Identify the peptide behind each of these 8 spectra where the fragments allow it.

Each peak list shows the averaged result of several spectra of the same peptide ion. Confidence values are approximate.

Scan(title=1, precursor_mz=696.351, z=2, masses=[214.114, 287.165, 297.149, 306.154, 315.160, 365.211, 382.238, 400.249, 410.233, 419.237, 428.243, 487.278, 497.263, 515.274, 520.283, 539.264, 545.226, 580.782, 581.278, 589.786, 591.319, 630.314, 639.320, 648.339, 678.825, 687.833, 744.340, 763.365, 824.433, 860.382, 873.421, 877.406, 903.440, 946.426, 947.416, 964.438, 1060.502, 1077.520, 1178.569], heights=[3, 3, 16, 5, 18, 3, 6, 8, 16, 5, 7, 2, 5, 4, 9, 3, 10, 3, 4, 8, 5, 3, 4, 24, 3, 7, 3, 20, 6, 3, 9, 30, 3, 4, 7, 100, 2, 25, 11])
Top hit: GGVTISNDGATIMR (0.99)
Elemental formula: C56H98N18O21S
Ions assigned: 214.114 = b3 | 287.165 = a4 | 297.149 = b4-H2O | 306.154 = y2 | 315.160 = b4 | 400.249 = a5 | 410.233 = b5-H2O | 419.237 = y3 | 428.243 = b5 | 487.278 = a6 | 497.263 = b6-H2O | 515.274 = b6 | 520.283 = y4 | 539.264 = y10(2+) | 580.782 = y11-H2O(2+) | 581.278 = y11-NH3(2+) | 589.786 = y11(2+) | 591.319 = y5 | 630.314 = y12-H2O(2+) | 639.320 = y12(2+) | 648.339 = y6 | 687.833 = precursor-NH3(2+) | 744.340 = b8 | 763.365 = y7 | 860.382 = y8-NH3 | 877.406 = y8 | 946.426 = y9-H2O | 947.416 = y9-NH3 | 964.438 = y9 | 1060.502 = y10-NH3 | 1077.520 = y10 | 1178.569 = y11

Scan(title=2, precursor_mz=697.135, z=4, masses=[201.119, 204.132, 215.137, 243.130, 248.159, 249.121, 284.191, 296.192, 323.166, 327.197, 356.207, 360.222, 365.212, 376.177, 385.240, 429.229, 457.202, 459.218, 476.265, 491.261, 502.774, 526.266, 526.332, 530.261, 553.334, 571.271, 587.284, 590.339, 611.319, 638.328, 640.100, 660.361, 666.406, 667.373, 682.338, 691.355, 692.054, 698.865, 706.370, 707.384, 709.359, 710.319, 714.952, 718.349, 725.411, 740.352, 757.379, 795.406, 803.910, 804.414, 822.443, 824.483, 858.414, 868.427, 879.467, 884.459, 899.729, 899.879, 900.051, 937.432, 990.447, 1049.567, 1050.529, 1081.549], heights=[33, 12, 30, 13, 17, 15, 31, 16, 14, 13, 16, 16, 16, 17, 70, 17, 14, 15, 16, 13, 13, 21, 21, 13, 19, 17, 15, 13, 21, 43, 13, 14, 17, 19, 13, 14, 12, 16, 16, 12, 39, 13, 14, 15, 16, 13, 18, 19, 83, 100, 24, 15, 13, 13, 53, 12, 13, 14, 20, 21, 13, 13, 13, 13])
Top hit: GLITPGVSVLIEPTSGNTGIGLAFMAAAK (0.90)
Elemental formula: C125H209N31O38S | Taxon: Zea mays
Ions assigned: 201.119 = y2-NH3 | 284.191 = b3 | 360.222 = y4 | 385.240 = b4 | 457.202 = PTSGN internal | 491.261 = y5 | 553.334 = PGVSVL internal | 638.328 = y6 | 707.384 = b8-H2O | 709.359 = y7 | 725.411 = b8 | 795.406 = y17-NH3(2+) | 803.910 = y17(2+) | 804.414 = y17(2+) iso1 | 822.443 = y8 | 824.483 = b9 | 868.427 = y18(2+) | 879.467 = y9 | 1049.567 = y11

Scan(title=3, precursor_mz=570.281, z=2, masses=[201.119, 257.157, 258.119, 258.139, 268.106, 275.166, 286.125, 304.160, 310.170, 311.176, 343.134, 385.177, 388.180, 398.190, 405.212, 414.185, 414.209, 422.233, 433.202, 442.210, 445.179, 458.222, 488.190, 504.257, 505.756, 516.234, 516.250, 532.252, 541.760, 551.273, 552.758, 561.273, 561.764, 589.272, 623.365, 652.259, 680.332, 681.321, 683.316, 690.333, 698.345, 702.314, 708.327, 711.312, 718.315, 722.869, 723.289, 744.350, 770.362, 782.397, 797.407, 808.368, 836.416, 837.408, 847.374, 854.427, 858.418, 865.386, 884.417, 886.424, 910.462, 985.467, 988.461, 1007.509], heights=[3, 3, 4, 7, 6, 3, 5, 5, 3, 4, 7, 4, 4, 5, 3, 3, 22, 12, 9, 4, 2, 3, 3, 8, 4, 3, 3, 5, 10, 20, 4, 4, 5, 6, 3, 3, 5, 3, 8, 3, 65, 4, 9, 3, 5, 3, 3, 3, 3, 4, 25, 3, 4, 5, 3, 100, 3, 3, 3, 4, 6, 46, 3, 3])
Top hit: GPMGVFEFQK (0.99)
Elemental formula: C53H78N12O14S
Ions assigned: 257.157 = y2-H2O | 258.119 = a3 | 258.139 = y2-NH3 | 268.106 = b3-H2O | 275.166 = y2 | 286.125 = b3 | 304.160 = GVF internal | 343.134 = b4 | 405.212 = y3-NH3 | 414.209 = a5 | 422.233 = y3 | 433.202 = GVFE internal | 442.210 = b5 | 532.252 = PMGVF internal | 541.760 = y9(2+) | 551.273 = y4 | 561.273 = precursor-H2O(2+) | 561.764 = precursor-NH3(2+) | 589.272 = b6 | 680.332 = y5-H2O | 681.321 = y5-NH3 | 698.345 = y5 | 718.315 = b7 | 797.407 = y6 | 836.416 = y7-H2O | 837.408 = y7-NH3 | 847.374 = b8-H2O | 854.427 = y7 | 865.386 = b8 | 985.467 = y8

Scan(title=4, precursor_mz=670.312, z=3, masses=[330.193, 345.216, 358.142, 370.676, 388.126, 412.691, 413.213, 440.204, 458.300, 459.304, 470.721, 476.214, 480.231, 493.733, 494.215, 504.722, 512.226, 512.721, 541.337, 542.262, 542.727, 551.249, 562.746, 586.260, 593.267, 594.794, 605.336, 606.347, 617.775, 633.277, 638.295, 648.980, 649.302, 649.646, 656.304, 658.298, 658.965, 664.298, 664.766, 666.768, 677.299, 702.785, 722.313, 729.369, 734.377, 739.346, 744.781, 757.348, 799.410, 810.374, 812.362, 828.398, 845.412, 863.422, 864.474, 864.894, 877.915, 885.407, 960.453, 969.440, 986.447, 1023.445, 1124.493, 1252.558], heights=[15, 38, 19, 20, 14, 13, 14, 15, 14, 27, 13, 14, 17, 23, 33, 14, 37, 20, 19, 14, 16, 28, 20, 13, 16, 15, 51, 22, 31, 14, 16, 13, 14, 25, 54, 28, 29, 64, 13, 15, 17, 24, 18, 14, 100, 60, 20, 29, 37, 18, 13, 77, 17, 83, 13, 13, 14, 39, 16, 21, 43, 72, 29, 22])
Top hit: GHYLNATAGTC[+57.0215]EEM[+15.9949]IK[+42.0106]R (0.99)
Elemental formula: C83H133N25O29S2 | Taxon: Zea mays
Ions assigned: 345.216 = y2 | 358.142 = b3 | 370.676 = b7-NH3(2+) | 458.300 = y3 | 480.231 = y7-CH4SO(2+) | 493.733 = b10(2+) | 512.226 = y7(2+) | 512.721 = y7(2+) iso1 | 541.337 = y4-CH4SO | 551.249 = y14(3+) | 562.746 = y8(2+) | 605.336 = y4 | 606.347 = y4 iso1 | 617.775 = y10-H2O(2+) | 638.295 = b6-H2O | 656.304 = b6 | 664.298 = precursor-H2O(3+) | 677.299 = y11(2+) | 702.785 = b13(2+) | 734.377 = y5 | 739.346 = b7-H2O | 757.348 = b7 | 799.410 = y6-CH4SO | 810.374 = b8-H2O | 828.398 = b8 | 845.412 = y6-H2O | 863.422 = y6 | 885.407 = b9 | 969.440 = b10-NH3 | 986.447 = b10 | 1023.445 = y7 | 1124.493 = y8 | 1252.558 = y10

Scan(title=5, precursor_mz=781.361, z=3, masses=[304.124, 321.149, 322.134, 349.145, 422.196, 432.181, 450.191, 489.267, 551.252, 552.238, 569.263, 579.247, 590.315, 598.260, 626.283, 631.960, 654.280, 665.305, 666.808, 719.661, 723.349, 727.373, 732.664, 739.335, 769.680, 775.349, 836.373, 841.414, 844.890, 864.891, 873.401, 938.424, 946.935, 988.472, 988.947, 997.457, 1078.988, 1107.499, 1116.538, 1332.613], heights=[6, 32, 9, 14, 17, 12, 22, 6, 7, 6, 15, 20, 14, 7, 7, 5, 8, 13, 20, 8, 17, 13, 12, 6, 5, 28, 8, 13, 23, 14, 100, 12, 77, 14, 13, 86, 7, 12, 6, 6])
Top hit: GAGYTFGQDISEQFNHTNN[+0.9840]LK (0.50) / GAGYTFGQDISEQFNHTN[+0.9840]NLK (0.45)
The site of the modification is ambiguous.
Ions assigned, assuming the first: 304.124 = GYT-H2O internal | 321.149 = a4 | 322.134 = GYT internal | 349.145 = b4 | 422.196 = a5 | 432.181 = b5-H2O | 450.191 = b5 | 489.267 = y4 | 579.247 = b6-H2O | 590.315 = y5 | 626.283 = a7 | 654.280 = b7 | 666.808 = y11(2+) | 719.661 = y18(3+) | 723.349 = y12(2+) | 727.373 = y6 | 775.349 = precursor-H2O(3+) | 836.373 = y14-NH3(2+) | 841.414 = y7 | 844.890 = y14(2+) | 864.891 = y15-NH3(2+) | 873.401 = y15(2+) | 938.424 = y16-NH3(2+) | 946.935 = y16(2+) | 988.472 = y8 | 988.947 = y17-NH3(2+) | 997.457 = y17(2+) | 1078.988 = y18(2+) | 1107.499 = y19(2+) | 1116.538 = y9 | 1332.613 = y11

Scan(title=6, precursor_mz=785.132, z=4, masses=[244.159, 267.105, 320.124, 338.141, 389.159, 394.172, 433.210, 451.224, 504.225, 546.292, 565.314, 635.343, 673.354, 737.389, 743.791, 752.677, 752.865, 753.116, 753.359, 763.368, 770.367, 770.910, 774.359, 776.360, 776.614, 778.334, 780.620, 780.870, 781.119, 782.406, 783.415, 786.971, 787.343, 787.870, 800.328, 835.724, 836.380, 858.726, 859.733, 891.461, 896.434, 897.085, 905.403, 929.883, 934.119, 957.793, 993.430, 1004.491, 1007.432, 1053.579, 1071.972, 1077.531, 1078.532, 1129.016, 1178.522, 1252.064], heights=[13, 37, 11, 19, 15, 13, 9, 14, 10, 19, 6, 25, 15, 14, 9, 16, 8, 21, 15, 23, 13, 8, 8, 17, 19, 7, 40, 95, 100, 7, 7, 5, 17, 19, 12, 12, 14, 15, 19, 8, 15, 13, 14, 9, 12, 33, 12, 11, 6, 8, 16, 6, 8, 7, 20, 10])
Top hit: EHALLAFTLGVKQMIC[+57.0215]C[+57.0215]C[+57.0215]NKMDATTPK (0.90)
Elemental formula: C133H221N37O40S5 | Taxon: Zea mays
Ions assigned: 244.159 = y2 | 267.105 = b2 | 320.124 = b3-H2O | 338.141 = b3 | 389.159 = DATT internal | 433.210 = b4-H2O | 451.224 = b4 | 546.292 = b5-H2O | 635.343 = b6 | 752.865 = y26(4+) | 753.116 = y26(4+) iso1 | 753.359 = y26(4+) iso2 | 763.368 = y7 | 780.620 = precursor-H2O(4+) | 780.870 = precursor-NH3(4+) | 781.119 = precursor-NH3(4+) iso1 | 782.406 = b7 | 858.726 = y22(3+) | 891.461 = y8 | 896.434 = y23(3+) | 934.119 = y24(3+) | 957.793 = y25(3+) | 993.430 = y16(2+) | 1053.579 = b10 | 1178.522 = y20(2+) | 1252.064 = y21(2+)

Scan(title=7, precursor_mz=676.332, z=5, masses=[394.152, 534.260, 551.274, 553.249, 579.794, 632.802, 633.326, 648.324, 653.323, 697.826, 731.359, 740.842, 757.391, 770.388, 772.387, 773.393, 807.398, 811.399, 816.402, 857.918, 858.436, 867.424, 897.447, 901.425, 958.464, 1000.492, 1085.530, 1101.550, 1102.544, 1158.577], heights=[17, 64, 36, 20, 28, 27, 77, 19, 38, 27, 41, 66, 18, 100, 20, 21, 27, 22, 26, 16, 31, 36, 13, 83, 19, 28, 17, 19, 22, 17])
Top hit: FSIN[+0.9840]GKPIYHFVGTSTFSEYTVMHVGC[+57.0215]VAK (0.90)
Elemental formula: C155H229N37O44S2 | Taxon: Zea mays
Ions assigned: 394.152 = EYT internal | 534.260 = y5 | 551.274 = y10(2+) | 579.794 = b10(2+) | 632.802 = y11(2+) | 633.326 = y6 | 648.324 = b6 | 653.323 = b11(2+) | 731.359 = b13(2+) | 740.842 = y13(2+) | 757.391 = PIYHFV internal | 770.388 = y7 | 816.402 = b15-H2O(2+) | 867.424 = b16-NH3(2+) | 901.425 = y8 | 1000.492 = y9 | 1101.550 = y10 | 1102.544 = y10 iso1 | 1158.577 = b10

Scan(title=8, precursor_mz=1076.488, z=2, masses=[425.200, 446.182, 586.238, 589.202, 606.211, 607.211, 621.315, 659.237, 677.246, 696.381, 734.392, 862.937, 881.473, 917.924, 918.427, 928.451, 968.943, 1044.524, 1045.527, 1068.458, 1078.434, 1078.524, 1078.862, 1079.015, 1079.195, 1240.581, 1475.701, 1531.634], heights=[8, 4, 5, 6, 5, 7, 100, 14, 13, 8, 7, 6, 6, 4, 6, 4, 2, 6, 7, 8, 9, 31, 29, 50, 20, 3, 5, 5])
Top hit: ESTQC[+57.0215]APNGYYFIPVYDK (0.99)
Elemental formula: C98H138N22O31S
Ions assigned: 425.200 = y3 | 446.182 = b4 | 606.211 = b5 | 621.315 = y5 | 659.237 = b6-H2O | 677.246 = b6 | 734.392 = y6 | 881.473 = y7 | 917.924 = y15(2+) | 918.427 = y15(2+) iso1 | 1044.524 = y8 | 1045.527 = y8 iso1 | 1475.701 = y12 | 1531.634 = b13

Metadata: organism=Zea mays. Fragmentation method: CID.